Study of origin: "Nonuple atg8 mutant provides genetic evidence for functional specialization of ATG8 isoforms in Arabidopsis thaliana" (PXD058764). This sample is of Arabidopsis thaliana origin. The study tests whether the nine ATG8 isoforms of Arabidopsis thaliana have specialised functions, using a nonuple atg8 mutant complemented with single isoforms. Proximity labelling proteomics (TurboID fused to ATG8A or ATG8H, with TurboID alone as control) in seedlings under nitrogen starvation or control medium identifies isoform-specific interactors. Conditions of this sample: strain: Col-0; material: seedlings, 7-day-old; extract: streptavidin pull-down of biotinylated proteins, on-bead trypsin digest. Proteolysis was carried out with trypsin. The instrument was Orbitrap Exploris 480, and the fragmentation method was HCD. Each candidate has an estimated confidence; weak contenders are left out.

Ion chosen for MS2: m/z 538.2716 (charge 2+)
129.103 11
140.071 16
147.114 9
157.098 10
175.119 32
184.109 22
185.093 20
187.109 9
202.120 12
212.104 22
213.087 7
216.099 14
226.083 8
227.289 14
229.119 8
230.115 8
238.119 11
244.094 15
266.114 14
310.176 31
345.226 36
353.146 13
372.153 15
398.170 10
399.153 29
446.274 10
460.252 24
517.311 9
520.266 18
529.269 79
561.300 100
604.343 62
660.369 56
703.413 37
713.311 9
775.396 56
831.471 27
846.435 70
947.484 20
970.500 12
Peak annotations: y1 175.119, y3 345.226, y4 460.252, y5 561.300, y6 660.369, y7 775.396, y8 846.435, y9 947.484, b2 230.115, b2-18 212.104, b2-17 213.087, b4-18 398.170, b4-17 399.153, b7-18 713.311, a2 202.120, parent-18(2+) 529.269
Interpretation: QTADVTDVAR [very high, 99%]
PTMs: none
Theoretical neutral mass: 1074.5306 Da
Precursor mass error: -1.8 ppm
Neutral mass: 1074.529 Da